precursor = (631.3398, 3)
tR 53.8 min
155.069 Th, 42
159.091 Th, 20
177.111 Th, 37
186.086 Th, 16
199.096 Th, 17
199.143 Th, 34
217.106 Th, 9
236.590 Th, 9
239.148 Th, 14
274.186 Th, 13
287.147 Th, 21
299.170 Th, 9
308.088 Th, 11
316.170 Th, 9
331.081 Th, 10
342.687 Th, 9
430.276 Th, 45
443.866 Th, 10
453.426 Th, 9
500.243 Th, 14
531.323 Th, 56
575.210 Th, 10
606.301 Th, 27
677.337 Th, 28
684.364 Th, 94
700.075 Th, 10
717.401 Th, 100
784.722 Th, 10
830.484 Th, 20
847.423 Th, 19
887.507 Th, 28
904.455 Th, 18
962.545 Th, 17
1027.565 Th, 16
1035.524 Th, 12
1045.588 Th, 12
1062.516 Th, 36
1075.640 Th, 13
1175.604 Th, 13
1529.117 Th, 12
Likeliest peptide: RLDDIAYGTGLWTGVVR
Confidence in the match: high, 99%
Molecular formula: C85H134N24O25 | Theoretical neutral mass: 1890.9952 Da | Precursor mass error: +1.3 ppm | Share of listed intensity explained: 59% | Bond coverage: 10 of 16 | Protein match: Pre-mycofactocin glycosyltransferase (mftF, A0QSC1) | Protein positions: 441-457 | Taxon: Mycolicibacterium smegmatis | Residues the ladder does not order: R1-D4, I5-A6, G14-V15, V16-R17
Assignments:
717.40: y6
684.36: b6
531.32: y5
430.28: y4
1062.52: b10
199.14: int VV
887.51: y8
830.48: y7
159.09: W immonium
847.42: b7
904.46: b8
1027.57: y10-H2O
500.24: b4
274.19: y2
1175.60: b11
342.69: b6++

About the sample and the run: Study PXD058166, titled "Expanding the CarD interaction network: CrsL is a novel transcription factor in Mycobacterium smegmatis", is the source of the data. The biological material was derived from Mycolicibacterium smegmatis. Conditions of this sample: material: cells; genotype: wild type (untagged); time: stationary phase (24 h); medium: Middlebrook 7H9 with 0.2% glycerol and 0.05% Tween 80; extract: anti-FLAG immunoprecipitation eluate. Protein digestion was performed with trypsin. The measurements used Orbitrap Fusion Lumos as the mass spectrometer and HCD for fragmentation.